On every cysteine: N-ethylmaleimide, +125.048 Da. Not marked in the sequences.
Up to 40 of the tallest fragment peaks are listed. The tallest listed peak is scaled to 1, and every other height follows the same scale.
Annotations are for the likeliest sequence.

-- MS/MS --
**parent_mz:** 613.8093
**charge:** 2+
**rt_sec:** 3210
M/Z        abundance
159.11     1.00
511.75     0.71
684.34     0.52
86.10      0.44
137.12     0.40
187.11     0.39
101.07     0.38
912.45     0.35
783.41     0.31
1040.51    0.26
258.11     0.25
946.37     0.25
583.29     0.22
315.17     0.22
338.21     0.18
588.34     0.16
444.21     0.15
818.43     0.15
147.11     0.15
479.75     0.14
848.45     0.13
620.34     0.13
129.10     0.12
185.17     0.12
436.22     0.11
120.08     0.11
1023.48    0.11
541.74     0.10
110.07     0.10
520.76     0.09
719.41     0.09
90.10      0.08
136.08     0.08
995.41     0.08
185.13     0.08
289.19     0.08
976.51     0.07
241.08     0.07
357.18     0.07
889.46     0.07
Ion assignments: y1 +K at 147.11; y3 +AA at 289.19; y4 +M[Oxidation] at 436.22; y5 +F at 583.29; y6 +T at 684.34; y7 +V at 783.41; y8 +E at 912.45; y9 +Q at 1040.51; y9++ at 520.76; b2 +SV at 187.11; b3 +Q at 315.17; b4 +E at 444.21; y1-H2O at 129.10; y6-CH4SO at 620.34; y7-CH4SO at 719.41; y8-CH4SO at 848.45; y9-CH4SO at 976.51; y9-NH3 at 1023.48; y9-H2O++ at 511.75; a2 at 159.11; internal QE at 258.11; internal VQE at 357.18; Imm-Q at 101.07; Imm-F at 120.08
Interpretation: SVQEVTFM[Oxidation]AAK
Probability: 99%
Mods: oxidation on M8; Explained intensity: 71%; Cleavages seen: 8 of 10; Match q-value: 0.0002; Protein match: GH07340p (Dmel\CG7556, Q9VWL4); Species: Drosophila melanogaster

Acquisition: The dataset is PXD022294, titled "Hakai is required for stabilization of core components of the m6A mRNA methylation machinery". Sample from Drosophila melanogaster. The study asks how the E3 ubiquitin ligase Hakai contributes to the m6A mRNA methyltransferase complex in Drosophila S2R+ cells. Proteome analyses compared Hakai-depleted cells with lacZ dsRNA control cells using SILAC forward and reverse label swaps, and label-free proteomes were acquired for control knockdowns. Experimental condition: strain: S2R+; material: cells; silac mix: Hakai knockdown (heavy) vs lacZ control knockdown (light), forward. Digestion: trypsin. Data were collected with HCD fragmentation on Q Exactive Plus.